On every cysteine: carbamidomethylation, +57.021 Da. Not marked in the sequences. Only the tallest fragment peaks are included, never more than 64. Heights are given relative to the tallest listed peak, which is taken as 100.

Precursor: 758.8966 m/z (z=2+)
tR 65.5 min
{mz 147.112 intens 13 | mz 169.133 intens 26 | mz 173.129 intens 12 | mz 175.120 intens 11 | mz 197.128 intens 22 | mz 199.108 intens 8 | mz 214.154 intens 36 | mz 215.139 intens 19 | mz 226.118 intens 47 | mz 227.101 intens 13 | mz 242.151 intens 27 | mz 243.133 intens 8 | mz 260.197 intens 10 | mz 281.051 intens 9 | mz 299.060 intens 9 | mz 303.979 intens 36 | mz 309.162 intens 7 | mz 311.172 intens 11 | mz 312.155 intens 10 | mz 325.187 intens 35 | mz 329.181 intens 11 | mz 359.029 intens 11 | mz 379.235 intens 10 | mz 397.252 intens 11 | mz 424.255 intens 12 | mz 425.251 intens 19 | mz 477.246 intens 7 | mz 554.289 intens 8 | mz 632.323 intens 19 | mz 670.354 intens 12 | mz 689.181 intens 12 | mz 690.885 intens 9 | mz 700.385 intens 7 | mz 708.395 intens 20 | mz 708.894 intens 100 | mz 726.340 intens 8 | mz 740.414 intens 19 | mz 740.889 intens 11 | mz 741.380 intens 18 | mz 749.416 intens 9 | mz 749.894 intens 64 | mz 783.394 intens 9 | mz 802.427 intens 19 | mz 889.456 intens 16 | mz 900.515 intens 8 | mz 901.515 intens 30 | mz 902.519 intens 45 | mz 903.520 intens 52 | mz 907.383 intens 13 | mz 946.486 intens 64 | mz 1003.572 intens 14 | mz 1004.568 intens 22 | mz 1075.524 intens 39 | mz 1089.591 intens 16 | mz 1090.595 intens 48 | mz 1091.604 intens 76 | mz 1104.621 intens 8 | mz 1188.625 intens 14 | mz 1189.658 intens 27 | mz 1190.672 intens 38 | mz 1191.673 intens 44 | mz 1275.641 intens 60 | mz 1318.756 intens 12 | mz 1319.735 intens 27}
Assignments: y1 (147.112), a2 (214.154), b2 (242.151), y2 (260.197), b3-H2O (311.172), b3-NH3 (312.155), b3 (329.181), b4-H2O (424.255), y6 (632.323), prec-H2O++ (749.894), y8 (802.427), y9 (889.456), y10 (946.486), y11 (1075.524), y13 (1275.641)
Best candidate: QLSLEGSGLGGEELK
Reliability: 99%
Modified residues: none; Elemental formula: C64H109N17O25; Theoretical neutral mass: 1515.7781 Da; Cleavages seen: 9 of 14; Neutral mass: 1515.779 Da

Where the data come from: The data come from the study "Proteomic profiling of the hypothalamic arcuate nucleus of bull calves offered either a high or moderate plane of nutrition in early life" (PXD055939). Sample species: Bos taurus. The study asks how a high versus moderate plane of nutrition from 2 to 12 weeks of age affects the proteome of the hypothalamic arcuate nucleus in dairy bull calves, in the context of earlier reproductive development. Arcuate nucleus tissue was collected at 12 weeks of age from calves in both diet groups and analysed by label-free proteomics, alongside miRNA and mRNA sequencing. The sample: material: hypothalamic arcuate nucleus. Proteolysis: trypsin. MS2 spectra: HCD, acquired on Q Exactive HF.